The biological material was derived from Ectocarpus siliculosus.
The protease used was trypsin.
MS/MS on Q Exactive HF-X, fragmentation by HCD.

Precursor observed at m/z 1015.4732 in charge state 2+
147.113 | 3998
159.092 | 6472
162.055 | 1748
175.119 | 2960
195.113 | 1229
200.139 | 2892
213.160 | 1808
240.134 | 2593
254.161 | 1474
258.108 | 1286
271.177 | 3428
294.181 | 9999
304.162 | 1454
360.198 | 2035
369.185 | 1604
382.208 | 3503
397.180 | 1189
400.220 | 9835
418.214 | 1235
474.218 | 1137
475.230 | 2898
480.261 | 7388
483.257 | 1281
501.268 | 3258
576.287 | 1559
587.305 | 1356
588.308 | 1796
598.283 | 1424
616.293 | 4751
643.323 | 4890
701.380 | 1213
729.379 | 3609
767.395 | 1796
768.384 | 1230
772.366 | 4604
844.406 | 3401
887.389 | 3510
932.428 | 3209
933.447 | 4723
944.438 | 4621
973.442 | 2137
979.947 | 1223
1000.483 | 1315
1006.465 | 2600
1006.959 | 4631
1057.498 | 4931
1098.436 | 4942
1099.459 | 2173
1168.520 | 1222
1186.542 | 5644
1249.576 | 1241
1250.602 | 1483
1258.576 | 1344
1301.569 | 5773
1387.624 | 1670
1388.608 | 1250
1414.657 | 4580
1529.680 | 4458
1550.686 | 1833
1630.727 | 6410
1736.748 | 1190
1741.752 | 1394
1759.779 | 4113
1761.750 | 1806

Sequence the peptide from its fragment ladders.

The neutral mass is 2028.932 Da for the 2+ precursor at m/z 1015.4732.

For the y series, read from the C-terminus and start from water plus a proton (19.018):
y1 147.113: +128.095 = K
y2 294.181: +147.068 = F
y3 480.261: +186.080 = W
y4 643.323: +163.062 = Y
y5 772.366: +129.043 = E
y6 887.389: +115.023 = D
y7 1000.483: +113.094 = L/I
y8 1057.498: +57.015 = G
y9 1186.542: +129.044 = E
y10 1301.569: +115.027 = D
y11 1414.657: +113.088 = L/I
y12 1529.680: +115.023 = D
y13 1630.727: +101.047 = T
y14 1759.779: +129.052 = E
From the final y ion to the whole peptide (MH+): 270.16 = a gap (could be N + R, in either order)

Series: b; read from: N-terminus; start: a proton (1.007):
b? 271.177: +270.170 = a gap that this step does not resolve
b? 400.220: +129.043 = E
b? 501.268: +101.048 = T
b? 616.293: +115.025 = D
b? 729.379: +113.086 = L/I
b? 844.406: +115.027 = D
b? 973.442: +129.036 = E
b? 1258.576: +285.134 = a gap (could be E + R, or V + W, in either order)
b? 1387.624: +129.048 = E
b? 1550.686: +163.062 = Y
Last b ion to MH+ minus water: 461.24 = a gap that this step does not resolve

Result: <270.170>ETDLDEGLDEYWFK, incomplete where a mass is shown. Leu and Ile weigh the same, so both are written L.

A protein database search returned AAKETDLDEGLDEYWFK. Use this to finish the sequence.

270.170 Da is AAK, whose residues add up to 270.169.
Whole peptide: calculated 2028.932 Da, measured 2028.932.

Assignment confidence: 99%
Peaks accounted for: 147.113 = y1, 159.092 = imm(W), 200.139 = AK internal, 271.177 = b3, 294.181 = y2, 382.208 = b4-H2O, 400.220 = b4, 474.218 = KETD internal, 480.261 = y3, 483.257 = b5-H2O, 501.268 = b5, 598.283 = b6-H2O, 616.293 = b6, 643.323 = y4, 701.380 = a7, 729.379 = b7, 772.366 = y5, 844.406 = b8, 887.389 = y6, 944.438 = y15++, 973.442 = b9, 979.947 = y16++, 1000.483 = y7, 1006.465 = precursor-H2O++, 1006.959 = precursor-NH3++, 1057.498 = y8, 1186.542 = y9, 1258.576 = b12, 1301.569 = y10, 1387.624 = b13, 1414.657 = y11, 1529.680 = y12, 1550.686 = b14, 1630.727 = y13, 1741.752 = y14-H2O, 1759.779 = y14